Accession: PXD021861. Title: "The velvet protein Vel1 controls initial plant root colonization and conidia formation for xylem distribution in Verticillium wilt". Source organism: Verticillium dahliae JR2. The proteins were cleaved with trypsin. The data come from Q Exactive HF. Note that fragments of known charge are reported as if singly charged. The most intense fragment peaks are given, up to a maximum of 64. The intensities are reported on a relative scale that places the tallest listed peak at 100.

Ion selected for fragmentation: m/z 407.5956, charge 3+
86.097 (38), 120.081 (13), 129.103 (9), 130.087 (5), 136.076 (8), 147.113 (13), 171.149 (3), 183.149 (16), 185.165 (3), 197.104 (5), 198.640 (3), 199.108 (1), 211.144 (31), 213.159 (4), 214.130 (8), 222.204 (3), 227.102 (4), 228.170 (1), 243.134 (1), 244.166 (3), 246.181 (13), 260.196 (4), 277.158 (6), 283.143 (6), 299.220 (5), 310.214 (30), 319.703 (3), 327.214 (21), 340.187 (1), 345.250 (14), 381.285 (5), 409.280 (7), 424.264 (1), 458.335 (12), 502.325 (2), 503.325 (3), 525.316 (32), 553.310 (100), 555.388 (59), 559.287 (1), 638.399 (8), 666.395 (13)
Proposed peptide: GRIPEIPLVVK, confident, 99%
Mods: none
Formula: C57H101N15O14
Theoretical neutral mass: 1219.7652 Da
Matched intensity: 89%
Bonds covered: 9 of 10
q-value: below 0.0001
Protein: Large ribosomal subunit protein uL15 (BJF96_g8253, A0A2J8FAG5)
Taxon: Verticillium dahliae
Ion assignments:
553.310 → b5
555.388 → y5
86.097 → imm L/I
525.316 → a5
211.144 → internal IP
310.214 → internal PLV
327.214 → b3
183.149 → internal IP-CO
345.250 → y3
147.113 → y1
246.181 → y2
666.395 → b6
458.335 → y4
129.103 → y1-H2O
214.130 → b2
638.399 → a6
409.280 → internal PLVV
277.158 → b5^2+
130.087 → y1-NH3
197.104 → b2-NH3
299.220 → a3
227.102 → internal PE
213.159 → internal LV
185.165 → internal LV-CO
243.134 → internal EI
199.108 → internal PE-CO
228.170 → y2-H2O
340.187 → internal IPE
424.264 → b4